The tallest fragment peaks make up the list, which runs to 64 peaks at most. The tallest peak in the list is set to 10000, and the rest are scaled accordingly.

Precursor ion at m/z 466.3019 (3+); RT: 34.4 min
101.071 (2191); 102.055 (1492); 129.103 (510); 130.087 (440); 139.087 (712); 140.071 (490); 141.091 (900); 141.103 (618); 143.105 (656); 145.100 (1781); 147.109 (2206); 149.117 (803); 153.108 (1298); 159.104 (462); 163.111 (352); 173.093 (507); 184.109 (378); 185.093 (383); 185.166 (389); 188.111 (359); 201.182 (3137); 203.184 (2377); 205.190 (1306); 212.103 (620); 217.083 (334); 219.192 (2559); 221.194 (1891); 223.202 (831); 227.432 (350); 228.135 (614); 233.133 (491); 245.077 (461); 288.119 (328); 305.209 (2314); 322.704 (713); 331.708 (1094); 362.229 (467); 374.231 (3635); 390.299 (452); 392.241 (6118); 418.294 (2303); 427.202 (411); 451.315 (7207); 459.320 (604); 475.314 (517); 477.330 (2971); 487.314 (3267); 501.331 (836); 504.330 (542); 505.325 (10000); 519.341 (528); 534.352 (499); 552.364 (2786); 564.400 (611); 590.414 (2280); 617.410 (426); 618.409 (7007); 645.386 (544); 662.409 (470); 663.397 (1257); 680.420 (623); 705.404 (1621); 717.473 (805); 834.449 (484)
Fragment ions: 451.315: y1 | 552.364: y2 | 680.420: y3 | 392.241: b1 | 505.325: b2 | 618.409: b3 | 717.473: b4 | 534.352: y2-H2O | 662.409: y3-H2O | 663.397: y3-NH3 | 331.708: y3-H2O^2+ | 487.314: b2-H2O | 477.330: a2 | 590.414: a3 | 101.071: Imm-Q | 305.209: tag ion
Match: (+304.21)-SLLVQTK(+304.21) (0.99)
Mods: an iTRAQ 8-plex tag on the N-terminus and an iTRAQ 8-plex tag on K7
Calculated mass: 1395.8911 Da
Precursor neutral mass: 1395.884 Da
Order not shown by the fragments: none

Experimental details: This sample is of Capra hircus origin. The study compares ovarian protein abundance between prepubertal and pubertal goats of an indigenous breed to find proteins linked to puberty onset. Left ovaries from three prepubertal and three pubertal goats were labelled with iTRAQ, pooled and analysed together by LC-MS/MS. Experimental condition: strain: Anhui white goat; material: ovary; itraq mix: prepubertal and pubertal ovaries. Digestion was done with trypsin. The measurements were made on Q Exactive HF.